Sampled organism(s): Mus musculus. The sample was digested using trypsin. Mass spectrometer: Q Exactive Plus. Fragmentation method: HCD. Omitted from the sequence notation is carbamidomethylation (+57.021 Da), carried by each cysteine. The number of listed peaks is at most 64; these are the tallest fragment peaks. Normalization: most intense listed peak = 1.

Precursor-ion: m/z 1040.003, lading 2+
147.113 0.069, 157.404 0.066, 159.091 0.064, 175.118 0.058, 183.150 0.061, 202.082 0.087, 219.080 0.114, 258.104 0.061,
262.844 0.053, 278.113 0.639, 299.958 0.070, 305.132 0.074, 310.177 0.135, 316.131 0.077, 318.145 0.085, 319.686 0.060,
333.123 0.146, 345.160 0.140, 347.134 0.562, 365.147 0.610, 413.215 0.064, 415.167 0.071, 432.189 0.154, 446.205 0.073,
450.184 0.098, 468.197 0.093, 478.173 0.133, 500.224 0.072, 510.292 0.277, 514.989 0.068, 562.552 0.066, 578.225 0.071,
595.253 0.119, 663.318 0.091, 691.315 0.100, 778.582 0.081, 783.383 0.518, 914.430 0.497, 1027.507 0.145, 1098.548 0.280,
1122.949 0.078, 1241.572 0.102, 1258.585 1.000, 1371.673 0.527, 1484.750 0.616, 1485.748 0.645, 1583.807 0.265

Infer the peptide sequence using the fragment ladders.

Converting the precursor at m/z 1040.003 (2+) to neutral mass gives 2077.991 Da.

Reading the y ions from the C-terminus, with water plus a proton (19.018) as the start:
y1 147.113: +128.095 = K
y2 310.177: +163.064 = Y
y4 510.292: +200.115 = a mass that would fit L/I + S, or T + V
y? 783.383: +273.091 = a gap, not read here
y? 914.430: +131.047 = M
y? 1027.507: +113.077 = L/I
y? 1098.548: +71.041 = A
y? 1258.585: +160.037 = C(+57.02)
y? 1371.673: +113.088 = L/I
y? 1484.750: +113.077 = L/I
y? 1583.807: +99.057 = V
Step from the final y ion to the whole peptide (MH+): 495.19 = a gap, not read here

b series | from N-terminus | start H+ (1.007):
b2 278.113: +277.106 = a mass that would fit N + Y
b3 365.147: +87.034 = S
b5 595.253: +230.106 = a mass that would fit E + T, or M + V

Given the precursor mass, the b ion at 365.147 and the y ion at 1583.807 break bonds that are 131.05 apart: M

Sequence with mass gaps: [277.106]SMVLLCALM[273.091][200.115]YK. Leu and Ile weigh the same, so both are written L.

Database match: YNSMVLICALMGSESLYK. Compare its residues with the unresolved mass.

The gap of 277.106 is YN, calculated 277.106.
The gap of 273.091 is GSE, calculated 273.096.
The gap of 200.115 is SL, calculated 200.116.
Peptide mass: 2077.989 Da (calculated).

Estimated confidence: near certain, 99%
Assignments: 147.11 y1+, 202.08 NS internal, 219.08 SM internal, 278.11 b2+, 310.18 y2+, 318.15 SMV internal, 333.12 NSM internal, 345.16 ICA internal, 347.13 b3-H2O+, 365.15 b3+, 432.19 NSMV internal, 478.17 b4-H2O+, 510.29 y4+, 578.23 b5-NH3+, 595.25 b5+, 691.32 b6-NH3+, 783.38 y7+, 914.43 y8+, 1027.51 y9+, 1098.55 y10+, 1241.57 y11-NH3+, 1258.59 y11+, 1371.67 y12+, 1484.75 y13+, 1485.75 y13+ isotope, 1583.81 y14+